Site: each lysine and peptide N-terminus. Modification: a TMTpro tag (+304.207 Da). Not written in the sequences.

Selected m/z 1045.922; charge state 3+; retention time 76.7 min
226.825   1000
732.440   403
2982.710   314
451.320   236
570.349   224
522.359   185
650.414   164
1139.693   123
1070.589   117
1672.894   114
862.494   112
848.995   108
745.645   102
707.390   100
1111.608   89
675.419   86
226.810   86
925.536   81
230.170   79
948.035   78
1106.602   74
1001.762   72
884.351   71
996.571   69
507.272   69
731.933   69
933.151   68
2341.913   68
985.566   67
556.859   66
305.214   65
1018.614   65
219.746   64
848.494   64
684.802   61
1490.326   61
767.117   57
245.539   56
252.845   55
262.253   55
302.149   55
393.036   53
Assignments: b8^2 at 732.440; y1 at 451.320; b5^2 at 570.349; y2 at 522.359; y3 at 650.414; b5 at 1139.693; b14^2 at 1070.589; y12 at 1672.894; b10^2 at 862.494; b4 at 707.390; y7 at 1111.608; b7^2 at 675.419; y5 at 925.536; b12-17^2 at 948.035; y6 at 996.571; b2 at 507.272; whole tag at 305.214
Potential peptides:
  SDTVKPLNPYTSIDAFQQAK (99%)
PTMs: only the fixed ones
Theoretical neutral mass: 3134.7434 Da
Backbone bonds with an ion: 12 of 19
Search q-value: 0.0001
Source protein: Glycerol-3-phosphate dehydrogenase (glpD, Q6MR87)
Residues: 406-425
Taxon: Bdellovibrio bacteriovorus
Order taken from the database: S1-D2, T3-V4, P6-L7, P9-Y10, T11-I13, F16-Q17

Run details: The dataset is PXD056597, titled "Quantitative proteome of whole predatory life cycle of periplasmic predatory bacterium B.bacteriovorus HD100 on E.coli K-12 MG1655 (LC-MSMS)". The sample comes from Bdellovibrio bacteriovorus HD100. Experimental condition: strain: HD100 and K-12 MG1655; material: cell pellet; genotype: wild type; medium: Ca/HEPES buffer. The digestion used trypsin. Run on Orbitrap Fusion Lumos.